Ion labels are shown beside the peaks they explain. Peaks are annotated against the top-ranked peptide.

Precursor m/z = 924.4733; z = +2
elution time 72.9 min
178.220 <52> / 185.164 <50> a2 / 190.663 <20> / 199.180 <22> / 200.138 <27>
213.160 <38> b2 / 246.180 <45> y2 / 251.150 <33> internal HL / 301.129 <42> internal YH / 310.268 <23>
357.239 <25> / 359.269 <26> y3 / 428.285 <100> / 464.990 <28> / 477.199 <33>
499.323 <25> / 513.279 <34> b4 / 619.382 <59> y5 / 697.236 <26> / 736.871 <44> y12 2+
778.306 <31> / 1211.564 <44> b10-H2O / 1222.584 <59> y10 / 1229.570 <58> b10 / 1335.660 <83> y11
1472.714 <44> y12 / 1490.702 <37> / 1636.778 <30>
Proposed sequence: VIYHLDEEETPYLVK
Assignment confidence: very high
Molecular formula: C86H130N18O27 | Error: -1.7 ppm | Backbone bonds with an ion: 7 of 14 | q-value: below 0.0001 | Organism: Homo sapiens | Measured neutral mass: 1846.932 Da

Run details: The sample comes from Homo sapiens. Recorded for this sample: material: retinal pigment epithelium, organelle-enriched fraction; clinical group: early AMD (Minnesota Grading System stage 2). Proteolysis was carried out with trypsin. The measurements were made on Orbitrap Fusion Lumos.